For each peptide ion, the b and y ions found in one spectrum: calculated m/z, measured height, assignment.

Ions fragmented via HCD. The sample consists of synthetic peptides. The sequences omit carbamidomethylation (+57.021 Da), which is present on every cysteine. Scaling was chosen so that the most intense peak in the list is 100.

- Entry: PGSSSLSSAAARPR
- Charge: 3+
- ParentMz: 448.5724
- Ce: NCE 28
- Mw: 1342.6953
155.081	10 (b(2))
175.119	1 (y(1))
242.114	4 (b(3))
272.172	1 (y(2))
285.677	1 (y(5)++)
321.196	1 (y(6)++)
329.146	1 (b(4))
364.712	1 (y(7)++)
408.228	4 (y(8)++)
464.770	6 (y(9)++)
499.310	1 (y(4))
508.286	11 (y(10)++)
551.802	15 (y(11)++)
570.347	1 (y(5))
585.299	1 (b(13)++)
595.318	36 (y(12)++)
623.829	100 (y(13)++)
728.416	1 (y(7))
815.448	1 (y(8))

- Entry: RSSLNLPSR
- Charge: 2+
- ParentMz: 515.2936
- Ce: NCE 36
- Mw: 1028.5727
175.119	98 (y(1))
244.140	7 (b(2))
262.151	7 (y(2))
279.653	2 (b(5)++)
331.172	10 (b(3))
336.195	3 (b(6)++)
359.204	39 (y(3))
428.238	1 (b(8)++)
444.257	19 (b(4))
472.288	20 (y(4))
558.299	98 (b(5))
586.331	20 (y(5))
671.383	92 (b(6))
699.415	17 (y(6))
768.436	7 (b(7))
786.447	51 (y(7))
855.468	40 (b(8))
873.479	100 (y(8))

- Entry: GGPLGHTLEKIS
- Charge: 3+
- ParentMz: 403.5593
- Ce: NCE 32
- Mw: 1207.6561
106.050	100 (y(1))
110.071	57 (Imm-H)
115.050	69 (b(2))
212.103	27 (b(3))
219.134	43 (y(2))
347.229	23 (y(3))
414.235	25 (y(7)++)
442.745	48 (y(8)++)
476.271	41 (y(4))
499.287	62 (y(9)++)
547.814	5 (y(10)++)
589.356	19 (y(5))
690.403	18 (y(6))
884.484	10 (y(8))

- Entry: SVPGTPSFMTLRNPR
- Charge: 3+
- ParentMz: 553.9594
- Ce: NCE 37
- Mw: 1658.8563
175.119	17 (y(1))
187.108	7 (b(2))
272.172	8 (y(2))
386.215	5 (y(3))
444.248	6 (y(7)++)
517.782	8 (y(8)++)
539.282	2 (b(6))
561.298	19 (y(9)++)
609.824	100 (y(10)++)
660.348	18 (y(11)++)
688.859	77 (y(12)++)
737.385	58 (y(13)++)

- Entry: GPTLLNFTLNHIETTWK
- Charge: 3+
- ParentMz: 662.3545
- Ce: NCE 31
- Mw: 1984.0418
147.113	89 (y(1))
155.081	61 (b(2))
256.129	100 (b(3))
333.192	39 (y(2))
369.213	31 (b(4))
535.287	43 (y(4))
621.828	39 (y(10)++)
664.330	64 (y(5))
695.362	28 (y(11)++)
752.383	92 (y(12)++)
777.414	31 (y(6))
808.925	79 (y(13)++)
865.467	42 (y(14)++)
914.473	58 (y(7))
1028.516	54 (y(8))
1141.600	37 (y(9))

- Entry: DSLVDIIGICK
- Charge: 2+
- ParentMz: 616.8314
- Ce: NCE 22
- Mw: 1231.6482
147.113	4 (y(1))
203.066	9 (b(2))
307.143	21 (y(2))
316.150	51 (b(3))
415.219	31 (b(4))
420.228	6 (y(3))
459.260	4 (y(8)++)
477.249	44 (y(4))
515.802	15 (y(9)++)
530.246	10 (b(5))
559.318	2 (y(10)++)
590.333	32 (y(5))
643.330	17 (b(6))
703.417	15 (y(6))
756.414	10 (b(7))
813.435	5 (b(8))
818.444	100 (y(7))
917.512	53 (y(8))
926.519	4 (b(9))
1030.597	7 (y(9))
1086.550	1 (b(10))

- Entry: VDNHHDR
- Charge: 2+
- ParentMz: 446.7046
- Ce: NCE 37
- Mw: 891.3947
175.119	100 (y(1))
215.103	10 (b(2))
282.635	34 (y(4)++)
290.146	25 (y(2))
339.657	8 (y(5)++)
397.170	11 (y(6)++)
427.205	77 (y(3))
564.264	23 (y(4))
678.307	17 (y(5))
793.334	14 (y(6))